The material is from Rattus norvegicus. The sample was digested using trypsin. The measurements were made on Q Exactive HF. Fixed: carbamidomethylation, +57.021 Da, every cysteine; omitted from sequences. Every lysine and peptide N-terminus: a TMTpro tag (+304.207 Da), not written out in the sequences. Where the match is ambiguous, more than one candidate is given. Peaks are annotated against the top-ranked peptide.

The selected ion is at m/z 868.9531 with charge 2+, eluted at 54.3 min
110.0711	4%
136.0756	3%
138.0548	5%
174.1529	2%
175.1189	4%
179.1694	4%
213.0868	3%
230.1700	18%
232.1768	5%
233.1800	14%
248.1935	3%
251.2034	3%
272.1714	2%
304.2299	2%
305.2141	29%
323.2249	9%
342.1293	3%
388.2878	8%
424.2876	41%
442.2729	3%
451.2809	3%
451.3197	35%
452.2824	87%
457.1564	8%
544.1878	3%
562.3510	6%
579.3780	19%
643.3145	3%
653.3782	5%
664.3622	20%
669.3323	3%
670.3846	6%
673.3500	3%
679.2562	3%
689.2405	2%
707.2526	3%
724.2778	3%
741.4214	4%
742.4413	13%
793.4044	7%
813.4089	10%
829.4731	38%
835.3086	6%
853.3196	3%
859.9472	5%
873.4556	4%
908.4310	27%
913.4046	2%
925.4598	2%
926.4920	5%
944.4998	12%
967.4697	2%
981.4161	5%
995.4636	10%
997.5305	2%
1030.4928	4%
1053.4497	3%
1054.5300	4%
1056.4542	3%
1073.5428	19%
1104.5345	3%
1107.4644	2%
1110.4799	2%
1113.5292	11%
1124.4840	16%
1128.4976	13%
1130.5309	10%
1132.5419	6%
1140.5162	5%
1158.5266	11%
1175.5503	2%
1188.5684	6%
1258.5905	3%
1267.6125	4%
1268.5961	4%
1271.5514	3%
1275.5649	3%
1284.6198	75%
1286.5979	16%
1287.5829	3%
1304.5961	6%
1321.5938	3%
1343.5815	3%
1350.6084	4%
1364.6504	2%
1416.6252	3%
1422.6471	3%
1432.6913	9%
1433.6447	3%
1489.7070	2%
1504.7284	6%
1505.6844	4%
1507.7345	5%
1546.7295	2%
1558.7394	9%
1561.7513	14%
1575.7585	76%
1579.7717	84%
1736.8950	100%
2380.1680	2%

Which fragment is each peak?
451.3197 → y1 +K
579.3780 → y2 +Q
742.4413 → y3 +Y
829.4731 → y4 +S
944.4998 → y5 +D
1073.5428 → y6 +E
1188.5684 → y7 +D
643.3145 → y8++ +P
452.2824 → b1 +F
664.3622 → b3 +PD
793.4044 → b4 +E
908.4310 → b5 +D
995.4636 → b6 +S
1158.5266 → b7 +Y
562.3510 → y2-NH3
926.4920 → y5-H2O
1267.6125 → y8-H2O
1140.5162 → b7-H2O
424.2876 → a1
967.4697 → a6
1130.5309 → a7
859.9472 → p-H2O++
1736.8950 → p
342.1293 → internal PDE
457.1564 → internal PDED
544.1878 → internal PDEDS
707.2526 → internal PDEDSY
136.0756 → imm(Y)
305.2141 → cleaved tag

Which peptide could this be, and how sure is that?
FPDEDSYQK 99%